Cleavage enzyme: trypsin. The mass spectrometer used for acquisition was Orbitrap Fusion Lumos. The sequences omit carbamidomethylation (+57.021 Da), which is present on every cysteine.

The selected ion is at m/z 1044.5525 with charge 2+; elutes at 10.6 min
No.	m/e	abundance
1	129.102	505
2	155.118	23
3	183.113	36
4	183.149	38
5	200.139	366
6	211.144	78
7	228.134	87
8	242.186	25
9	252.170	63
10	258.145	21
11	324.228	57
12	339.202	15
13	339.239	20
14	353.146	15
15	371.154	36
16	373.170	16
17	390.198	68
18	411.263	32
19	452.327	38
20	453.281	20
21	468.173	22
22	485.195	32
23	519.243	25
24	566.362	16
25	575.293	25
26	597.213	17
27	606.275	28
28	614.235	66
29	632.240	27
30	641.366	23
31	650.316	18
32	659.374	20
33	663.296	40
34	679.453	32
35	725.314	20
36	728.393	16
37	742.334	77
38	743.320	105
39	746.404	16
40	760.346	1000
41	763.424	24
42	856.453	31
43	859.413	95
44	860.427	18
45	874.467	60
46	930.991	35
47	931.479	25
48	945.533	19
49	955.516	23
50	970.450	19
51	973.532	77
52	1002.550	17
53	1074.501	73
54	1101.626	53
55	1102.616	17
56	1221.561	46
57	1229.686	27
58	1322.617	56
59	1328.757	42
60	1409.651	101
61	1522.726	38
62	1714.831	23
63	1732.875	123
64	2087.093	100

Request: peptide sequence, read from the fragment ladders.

Precursor m/z = 1044.5525, charge = 2+, neutral mass = 2087.090 Da.

Reading from the C-terminal end, the y series starts at water plus a proton (19.018):
y? 390.198: +371.180 = a stretch that the mass alone does not identify
y? 519.243: +129.045 = E
y? 606.275: +87.032 = S
y? 663.296: +57.021 = G
y? 760.346: +97.050 = P
y? 859.413: +99.067 = V
y? 1074.501: +215.088 = a gap that could be N + T, or Q + S
y? 1221.561: +147.060 = F
y? 1322.617: +101.056 = T
y? 1409.651: +87.034 = S
y? 1522.726: +113.075 = L/I
y? 1732.875: +210.149 = a gap that could be L/I + P
MH+ exceeds the last y ion by 355.22, corresponding to a stretch that the mass alone does not identify

The b ions, taken from the N-terminus, build up from a proton (1.007):
b2 228.134: +227.127 = a gap that could be A + R, or L/I + N, or Q + V
b4 453.281: +225.147 = a gap that could be K + P
b5 566.362: +113.081 = L/I
b6 679.453: +113.091 = L/I
b? 1101.626: +422.173 = a stretch that the mass alone does not identify
b? 1229.686: +128.060 = Q
b? 1328.757: +99.071 = V

From b 228.134, y 1732.875 and the neutral mass: 128.10 = K
From b 453.281, y 1732.875 and the neutral mass: 97.05 = P
From b 1101.626, y 1074.501 and the neutral mass: 87.02 = S

Together the steps give <227.127>KPLLSTFSQVPGSE<371.180>, with each open stretch written as its mass. Any L could be I.

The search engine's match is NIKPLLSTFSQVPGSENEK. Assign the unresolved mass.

227.127 = NI (calculated 227.127)
371.180 = NEK (calculated 371.180)
Peptide mass: 2087.090 Da (calculated).

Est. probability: 99%
Ion assignments: 129.102 is y1-H2O, 183.149 is int(PL-CO), 200.139 is a2, 211.144 is int(PL), 228.134 is b2, 242.186 is int(IK), 258.145 is y2-H2O, 324.228 is int(PLL), 339.202 is b3-NH3, 339.239 is int(IKP), 371.154 is int(PGSE), 373.170 is y3-NH3, 390.198 is y3, 453.281 is b4, 485.195 is int(PGSEN), 519.243 is y4, 566.362 is b5, 606.275 is y5, 659.374 is int(PLLSTF), 663.296 is y6, 679.453 is b6, 742.334 is y7-H2O, 743.320 is y7-NH3, 760.346 is y7, 859.413 is y8, 930.991 is y17^2+, 970.450 is y9-NH3, 1074.501 is y10, 1101.626 is b10, 1221.561 is y11, 1229.686 is b11, 1322.617 is y12, 1328.757 is b12, 1409.651 is y13, 1522.726 is y14, 1732.875 is y16